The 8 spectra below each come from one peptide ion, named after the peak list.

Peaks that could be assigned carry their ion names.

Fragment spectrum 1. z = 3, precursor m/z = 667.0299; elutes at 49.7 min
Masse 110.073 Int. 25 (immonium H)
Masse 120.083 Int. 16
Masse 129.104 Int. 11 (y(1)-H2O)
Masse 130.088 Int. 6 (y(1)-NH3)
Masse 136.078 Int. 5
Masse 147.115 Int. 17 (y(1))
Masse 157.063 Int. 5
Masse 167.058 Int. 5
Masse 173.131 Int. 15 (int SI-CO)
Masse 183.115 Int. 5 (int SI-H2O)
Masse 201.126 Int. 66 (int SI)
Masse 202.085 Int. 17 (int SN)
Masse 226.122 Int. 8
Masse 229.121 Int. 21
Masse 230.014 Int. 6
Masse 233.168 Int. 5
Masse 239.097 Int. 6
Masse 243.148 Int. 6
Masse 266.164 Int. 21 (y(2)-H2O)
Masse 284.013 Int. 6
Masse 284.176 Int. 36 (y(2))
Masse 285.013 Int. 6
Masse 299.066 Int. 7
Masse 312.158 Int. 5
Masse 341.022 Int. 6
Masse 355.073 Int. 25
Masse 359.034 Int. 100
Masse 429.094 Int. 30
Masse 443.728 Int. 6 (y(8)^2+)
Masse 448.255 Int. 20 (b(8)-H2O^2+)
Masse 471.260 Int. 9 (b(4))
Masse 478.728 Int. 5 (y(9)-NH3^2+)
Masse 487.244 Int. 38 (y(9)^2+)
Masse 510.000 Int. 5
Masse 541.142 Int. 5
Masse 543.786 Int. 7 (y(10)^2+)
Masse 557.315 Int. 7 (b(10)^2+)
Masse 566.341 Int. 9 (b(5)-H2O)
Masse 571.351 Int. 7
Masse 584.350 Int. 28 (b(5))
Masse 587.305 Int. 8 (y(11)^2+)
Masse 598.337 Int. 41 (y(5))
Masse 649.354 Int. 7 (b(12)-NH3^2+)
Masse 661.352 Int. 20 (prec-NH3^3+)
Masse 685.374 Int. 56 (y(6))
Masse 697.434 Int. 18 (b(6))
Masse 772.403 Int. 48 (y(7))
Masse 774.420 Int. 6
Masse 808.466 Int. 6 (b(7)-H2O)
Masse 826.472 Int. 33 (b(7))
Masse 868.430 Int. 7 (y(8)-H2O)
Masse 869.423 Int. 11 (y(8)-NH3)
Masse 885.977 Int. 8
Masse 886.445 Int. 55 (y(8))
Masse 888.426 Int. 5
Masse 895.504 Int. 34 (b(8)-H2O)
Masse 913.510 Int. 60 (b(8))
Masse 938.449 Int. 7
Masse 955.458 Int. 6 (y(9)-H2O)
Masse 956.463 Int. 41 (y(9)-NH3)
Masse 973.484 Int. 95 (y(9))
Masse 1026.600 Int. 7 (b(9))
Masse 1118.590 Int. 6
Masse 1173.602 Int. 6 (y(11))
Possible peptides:
1. [+43.0058]-GITRLLESISNSSSNIHK	high
Chemical formula: C83H143N27O30; Mass error: +9.2 ppm

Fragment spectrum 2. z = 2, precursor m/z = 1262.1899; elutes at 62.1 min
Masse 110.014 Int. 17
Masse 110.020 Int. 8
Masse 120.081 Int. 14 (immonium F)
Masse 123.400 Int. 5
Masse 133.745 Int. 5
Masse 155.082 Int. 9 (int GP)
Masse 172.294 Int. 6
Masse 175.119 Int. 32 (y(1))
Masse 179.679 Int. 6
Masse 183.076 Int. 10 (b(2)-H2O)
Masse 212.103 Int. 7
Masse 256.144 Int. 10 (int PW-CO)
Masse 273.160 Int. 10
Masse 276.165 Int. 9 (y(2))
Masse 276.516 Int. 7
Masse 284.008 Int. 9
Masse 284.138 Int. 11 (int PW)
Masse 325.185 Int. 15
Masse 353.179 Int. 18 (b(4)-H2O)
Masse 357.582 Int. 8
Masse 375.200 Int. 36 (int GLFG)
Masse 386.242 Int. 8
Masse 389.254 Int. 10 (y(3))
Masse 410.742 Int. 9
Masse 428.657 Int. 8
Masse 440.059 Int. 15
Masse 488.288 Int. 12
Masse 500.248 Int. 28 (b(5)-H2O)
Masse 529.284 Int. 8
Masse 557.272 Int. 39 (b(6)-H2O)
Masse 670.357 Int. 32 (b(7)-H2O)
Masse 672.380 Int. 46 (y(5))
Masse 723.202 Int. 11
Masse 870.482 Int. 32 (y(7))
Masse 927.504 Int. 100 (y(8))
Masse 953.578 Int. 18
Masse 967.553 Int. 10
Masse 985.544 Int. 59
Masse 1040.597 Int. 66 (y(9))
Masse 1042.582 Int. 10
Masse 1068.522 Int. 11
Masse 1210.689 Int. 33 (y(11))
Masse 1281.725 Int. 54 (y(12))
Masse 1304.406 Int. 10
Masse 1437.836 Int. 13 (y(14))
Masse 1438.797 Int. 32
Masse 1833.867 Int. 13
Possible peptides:
1. EAGLFGLVNNAGVAGIIGPTPWLTR	fairly high
Chemical formula: C116H183N31O32; Mass error: +0.3 ppm

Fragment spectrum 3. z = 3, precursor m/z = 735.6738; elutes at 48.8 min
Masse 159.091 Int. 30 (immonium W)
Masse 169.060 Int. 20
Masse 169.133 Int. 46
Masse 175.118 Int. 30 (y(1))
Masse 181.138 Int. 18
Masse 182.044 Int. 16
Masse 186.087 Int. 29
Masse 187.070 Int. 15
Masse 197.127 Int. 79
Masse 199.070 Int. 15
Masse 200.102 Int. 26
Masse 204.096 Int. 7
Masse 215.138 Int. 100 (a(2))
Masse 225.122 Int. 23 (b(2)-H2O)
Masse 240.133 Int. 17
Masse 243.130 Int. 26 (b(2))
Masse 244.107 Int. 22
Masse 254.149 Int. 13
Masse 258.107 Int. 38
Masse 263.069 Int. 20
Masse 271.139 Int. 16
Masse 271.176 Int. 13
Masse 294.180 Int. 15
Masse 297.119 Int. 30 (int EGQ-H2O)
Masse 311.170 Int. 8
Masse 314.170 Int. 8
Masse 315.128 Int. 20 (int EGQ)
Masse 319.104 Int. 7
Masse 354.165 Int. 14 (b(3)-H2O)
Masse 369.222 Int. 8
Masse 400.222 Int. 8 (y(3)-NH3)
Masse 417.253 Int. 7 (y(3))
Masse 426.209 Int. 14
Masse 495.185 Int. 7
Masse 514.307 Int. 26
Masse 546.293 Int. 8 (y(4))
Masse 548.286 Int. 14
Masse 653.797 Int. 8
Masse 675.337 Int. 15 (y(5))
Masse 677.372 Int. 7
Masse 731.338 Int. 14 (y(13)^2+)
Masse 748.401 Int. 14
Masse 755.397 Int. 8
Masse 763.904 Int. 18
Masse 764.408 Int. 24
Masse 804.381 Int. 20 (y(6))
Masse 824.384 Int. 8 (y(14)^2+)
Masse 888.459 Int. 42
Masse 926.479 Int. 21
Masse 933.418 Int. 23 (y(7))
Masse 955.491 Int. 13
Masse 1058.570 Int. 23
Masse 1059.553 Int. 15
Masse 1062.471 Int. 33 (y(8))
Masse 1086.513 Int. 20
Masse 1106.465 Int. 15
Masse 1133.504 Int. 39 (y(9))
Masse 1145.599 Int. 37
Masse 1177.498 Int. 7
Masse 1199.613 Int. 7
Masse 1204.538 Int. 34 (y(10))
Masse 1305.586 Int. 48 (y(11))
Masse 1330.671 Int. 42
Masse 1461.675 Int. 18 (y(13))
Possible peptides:
1. EIEGQWGVTAAEEEEENKR as its M+1 isotope	fairly high
Chemical formula: C92H142N26O37

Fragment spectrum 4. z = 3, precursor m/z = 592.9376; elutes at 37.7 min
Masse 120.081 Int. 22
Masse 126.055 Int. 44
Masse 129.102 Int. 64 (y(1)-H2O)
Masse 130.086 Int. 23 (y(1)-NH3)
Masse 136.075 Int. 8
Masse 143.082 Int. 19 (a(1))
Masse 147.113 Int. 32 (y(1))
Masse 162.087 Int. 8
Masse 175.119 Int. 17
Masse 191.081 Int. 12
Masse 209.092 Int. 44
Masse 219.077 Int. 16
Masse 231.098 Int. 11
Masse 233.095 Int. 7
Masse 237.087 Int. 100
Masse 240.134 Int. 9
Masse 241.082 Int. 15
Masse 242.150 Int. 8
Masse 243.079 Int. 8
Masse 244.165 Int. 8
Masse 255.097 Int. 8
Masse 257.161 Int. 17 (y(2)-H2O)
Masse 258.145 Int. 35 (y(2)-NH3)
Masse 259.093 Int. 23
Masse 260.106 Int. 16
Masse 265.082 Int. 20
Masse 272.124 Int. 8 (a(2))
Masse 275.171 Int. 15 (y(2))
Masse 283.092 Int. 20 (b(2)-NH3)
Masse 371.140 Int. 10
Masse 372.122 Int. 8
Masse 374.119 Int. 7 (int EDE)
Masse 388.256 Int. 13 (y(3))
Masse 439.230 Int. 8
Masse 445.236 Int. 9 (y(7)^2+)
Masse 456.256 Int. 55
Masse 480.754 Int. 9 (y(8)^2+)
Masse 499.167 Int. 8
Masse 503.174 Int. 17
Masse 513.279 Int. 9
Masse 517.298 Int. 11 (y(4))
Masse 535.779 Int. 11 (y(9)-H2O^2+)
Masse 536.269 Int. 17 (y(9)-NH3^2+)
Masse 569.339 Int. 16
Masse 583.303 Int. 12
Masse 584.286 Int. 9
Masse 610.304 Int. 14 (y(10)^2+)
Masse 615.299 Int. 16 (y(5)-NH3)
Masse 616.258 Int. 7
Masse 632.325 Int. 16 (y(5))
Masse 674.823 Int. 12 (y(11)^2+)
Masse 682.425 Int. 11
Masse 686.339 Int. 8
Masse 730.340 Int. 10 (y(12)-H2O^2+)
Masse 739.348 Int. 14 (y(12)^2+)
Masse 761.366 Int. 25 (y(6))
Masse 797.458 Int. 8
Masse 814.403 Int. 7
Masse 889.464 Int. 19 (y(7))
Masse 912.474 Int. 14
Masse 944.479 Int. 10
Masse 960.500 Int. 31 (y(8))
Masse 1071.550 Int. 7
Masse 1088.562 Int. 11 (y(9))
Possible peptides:
1. [+42.0106]-QEEEMQAKEDELQK	high
Chemical formula: C72H117N19O31S; Mass error: +1.5 ppm

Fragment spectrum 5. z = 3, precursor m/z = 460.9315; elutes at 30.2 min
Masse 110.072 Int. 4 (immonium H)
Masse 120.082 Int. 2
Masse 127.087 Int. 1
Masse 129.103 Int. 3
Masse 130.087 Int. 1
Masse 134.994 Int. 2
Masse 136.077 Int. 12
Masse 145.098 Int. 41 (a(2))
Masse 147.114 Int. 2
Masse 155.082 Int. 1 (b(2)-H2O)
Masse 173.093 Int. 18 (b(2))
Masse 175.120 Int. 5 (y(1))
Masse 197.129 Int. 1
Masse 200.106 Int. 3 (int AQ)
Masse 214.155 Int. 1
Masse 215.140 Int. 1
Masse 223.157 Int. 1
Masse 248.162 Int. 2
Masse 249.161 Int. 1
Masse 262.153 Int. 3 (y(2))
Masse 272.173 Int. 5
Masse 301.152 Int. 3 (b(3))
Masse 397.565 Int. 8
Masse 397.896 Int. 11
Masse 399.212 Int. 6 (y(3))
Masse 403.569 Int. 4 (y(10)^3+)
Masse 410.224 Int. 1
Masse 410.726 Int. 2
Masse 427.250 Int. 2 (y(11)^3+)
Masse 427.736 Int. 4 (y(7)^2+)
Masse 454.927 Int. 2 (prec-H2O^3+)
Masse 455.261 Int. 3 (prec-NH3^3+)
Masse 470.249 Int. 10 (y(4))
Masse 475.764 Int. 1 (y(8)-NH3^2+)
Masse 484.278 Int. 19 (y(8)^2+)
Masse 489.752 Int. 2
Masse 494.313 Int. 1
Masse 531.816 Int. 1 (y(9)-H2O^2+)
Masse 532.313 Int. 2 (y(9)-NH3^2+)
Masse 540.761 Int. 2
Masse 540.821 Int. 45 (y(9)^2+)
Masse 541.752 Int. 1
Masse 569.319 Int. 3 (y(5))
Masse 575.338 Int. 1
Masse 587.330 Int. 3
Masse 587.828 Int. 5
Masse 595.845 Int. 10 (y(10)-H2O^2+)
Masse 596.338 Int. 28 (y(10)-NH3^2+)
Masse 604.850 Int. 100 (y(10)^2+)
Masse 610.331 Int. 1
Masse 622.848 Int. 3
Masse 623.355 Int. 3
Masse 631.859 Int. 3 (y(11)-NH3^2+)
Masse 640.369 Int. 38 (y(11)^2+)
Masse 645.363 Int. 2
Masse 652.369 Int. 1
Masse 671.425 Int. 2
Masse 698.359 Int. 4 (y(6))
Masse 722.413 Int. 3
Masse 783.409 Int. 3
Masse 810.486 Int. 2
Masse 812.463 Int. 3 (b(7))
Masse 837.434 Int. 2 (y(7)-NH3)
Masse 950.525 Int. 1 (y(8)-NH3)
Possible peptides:
1. TAQLLREVAHSR	high
Chemical formula: C58H101N21O18; Mass error: +6.7 ppm

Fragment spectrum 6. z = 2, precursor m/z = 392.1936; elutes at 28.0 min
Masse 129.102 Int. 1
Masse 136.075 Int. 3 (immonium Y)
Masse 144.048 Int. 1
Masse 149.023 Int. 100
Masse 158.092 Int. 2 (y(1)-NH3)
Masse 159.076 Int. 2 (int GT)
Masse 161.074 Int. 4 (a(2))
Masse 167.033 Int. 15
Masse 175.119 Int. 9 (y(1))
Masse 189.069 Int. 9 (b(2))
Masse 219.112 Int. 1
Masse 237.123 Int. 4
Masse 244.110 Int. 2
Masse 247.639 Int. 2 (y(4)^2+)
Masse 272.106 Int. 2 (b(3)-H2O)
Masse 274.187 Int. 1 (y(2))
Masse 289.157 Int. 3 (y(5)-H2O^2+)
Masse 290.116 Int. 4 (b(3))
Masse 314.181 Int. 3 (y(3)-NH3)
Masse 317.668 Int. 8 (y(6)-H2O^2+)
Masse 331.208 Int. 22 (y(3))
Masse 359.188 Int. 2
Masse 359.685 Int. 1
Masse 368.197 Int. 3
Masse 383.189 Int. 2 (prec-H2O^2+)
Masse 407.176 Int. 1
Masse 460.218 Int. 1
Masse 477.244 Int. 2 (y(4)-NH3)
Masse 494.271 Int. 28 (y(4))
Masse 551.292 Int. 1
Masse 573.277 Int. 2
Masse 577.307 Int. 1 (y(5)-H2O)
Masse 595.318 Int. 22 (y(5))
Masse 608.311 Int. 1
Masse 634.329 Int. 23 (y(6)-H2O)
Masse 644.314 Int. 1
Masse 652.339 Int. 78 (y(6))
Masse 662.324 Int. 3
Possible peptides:
1. MGTYGVR	high
Chemical formula: C33H54N10O10S; Mass error: -2.4 ppm

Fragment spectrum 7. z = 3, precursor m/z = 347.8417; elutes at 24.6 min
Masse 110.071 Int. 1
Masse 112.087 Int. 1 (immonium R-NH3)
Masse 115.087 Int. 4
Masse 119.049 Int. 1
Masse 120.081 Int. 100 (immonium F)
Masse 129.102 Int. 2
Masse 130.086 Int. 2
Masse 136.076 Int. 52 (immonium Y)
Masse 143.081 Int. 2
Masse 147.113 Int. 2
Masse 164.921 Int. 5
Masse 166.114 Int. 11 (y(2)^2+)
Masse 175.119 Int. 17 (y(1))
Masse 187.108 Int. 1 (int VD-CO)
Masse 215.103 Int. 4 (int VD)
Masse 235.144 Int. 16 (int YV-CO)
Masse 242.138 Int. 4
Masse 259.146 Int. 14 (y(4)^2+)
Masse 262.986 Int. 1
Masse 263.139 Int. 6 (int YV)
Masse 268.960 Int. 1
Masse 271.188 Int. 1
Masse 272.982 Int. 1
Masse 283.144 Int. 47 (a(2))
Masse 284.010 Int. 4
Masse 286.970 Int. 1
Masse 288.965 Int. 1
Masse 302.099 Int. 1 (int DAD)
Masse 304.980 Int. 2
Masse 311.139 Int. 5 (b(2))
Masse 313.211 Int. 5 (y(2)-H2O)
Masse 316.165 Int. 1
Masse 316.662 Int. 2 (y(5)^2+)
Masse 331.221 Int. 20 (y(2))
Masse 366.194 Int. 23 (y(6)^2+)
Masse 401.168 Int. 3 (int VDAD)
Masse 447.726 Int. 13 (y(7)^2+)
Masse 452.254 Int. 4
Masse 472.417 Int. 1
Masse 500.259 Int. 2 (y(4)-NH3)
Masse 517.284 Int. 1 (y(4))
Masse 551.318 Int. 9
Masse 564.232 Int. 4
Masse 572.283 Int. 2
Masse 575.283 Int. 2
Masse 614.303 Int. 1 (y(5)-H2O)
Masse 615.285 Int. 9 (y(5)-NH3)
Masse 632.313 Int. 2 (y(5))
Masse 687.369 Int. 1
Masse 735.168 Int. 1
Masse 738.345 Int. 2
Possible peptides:
1. FYVDADRR	high
Chemical formula: C46H68N14O14; Mass error: -0.6 ppm

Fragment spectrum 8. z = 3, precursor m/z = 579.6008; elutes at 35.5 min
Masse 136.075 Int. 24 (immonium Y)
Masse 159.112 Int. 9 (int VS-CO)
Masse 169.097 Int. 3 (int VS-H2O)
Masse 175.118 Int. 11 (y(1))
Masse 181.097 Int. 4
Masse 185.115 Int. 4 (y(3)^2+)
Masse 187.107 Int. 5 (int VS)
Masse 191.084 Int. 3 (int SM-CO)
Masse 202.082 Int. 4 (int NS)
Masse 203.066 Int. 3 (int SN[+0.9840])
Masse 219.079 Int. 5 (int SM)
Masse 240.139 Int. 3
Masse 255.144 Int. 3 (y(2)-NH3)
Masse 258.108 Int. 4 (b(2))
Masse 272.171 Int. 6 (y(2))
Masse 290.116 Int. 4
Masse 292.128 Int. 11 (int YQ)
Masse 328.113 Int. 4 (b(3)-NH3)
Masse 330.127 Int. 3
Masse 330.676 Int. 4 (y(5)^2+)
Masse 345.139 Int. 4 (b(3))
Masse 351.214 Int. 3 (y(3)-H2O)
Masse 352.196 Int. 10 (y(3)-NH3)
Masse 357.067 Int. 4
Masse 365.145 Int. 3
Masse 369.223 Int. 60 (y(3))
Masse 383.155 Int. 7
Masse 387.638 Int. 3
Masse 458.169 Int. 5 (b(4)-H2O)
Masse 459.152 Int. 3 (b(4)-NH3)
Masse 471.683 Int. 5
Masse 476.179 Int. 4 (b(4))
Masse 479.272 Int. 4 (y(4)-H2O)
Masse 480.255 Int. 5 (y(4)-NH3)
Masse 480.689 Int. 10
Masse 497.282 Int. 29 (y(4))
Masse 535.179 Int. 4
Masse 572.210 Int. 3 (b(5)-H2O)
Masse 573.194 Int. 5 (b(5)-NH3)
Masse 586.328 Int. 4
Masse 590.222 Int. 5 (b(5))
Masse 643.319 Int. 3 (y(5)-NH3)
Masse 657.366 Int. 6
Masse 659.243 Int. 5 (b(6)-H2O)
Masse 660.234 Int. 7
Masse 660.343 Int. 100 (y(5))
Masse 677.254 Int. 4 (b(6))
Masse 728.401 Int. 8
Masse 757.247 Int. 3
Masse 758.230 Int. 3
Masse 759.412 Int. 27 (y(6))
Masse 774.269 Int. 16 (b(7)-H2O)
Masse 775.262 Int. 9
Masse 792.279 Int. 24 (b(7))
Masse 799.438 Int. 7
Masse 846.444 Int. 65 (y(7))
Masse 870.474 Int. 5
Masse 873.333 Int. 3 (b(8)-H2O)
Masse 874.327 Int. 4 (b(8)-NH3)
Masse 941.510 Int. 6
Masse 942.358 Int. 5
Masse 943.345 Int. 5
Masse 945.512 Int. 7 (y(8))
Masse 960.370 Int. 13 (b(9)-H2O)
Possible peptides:
1. QESMNSN[+0.9840]VSVYQPPR	high
Chemical formula: C72H113N21O27S; Mass error: -1.7 ppm

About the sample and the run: The sample was taken from Homo sapiens. The peptides come from proteins digested with trypsin. Note that fragmentation was by HCD.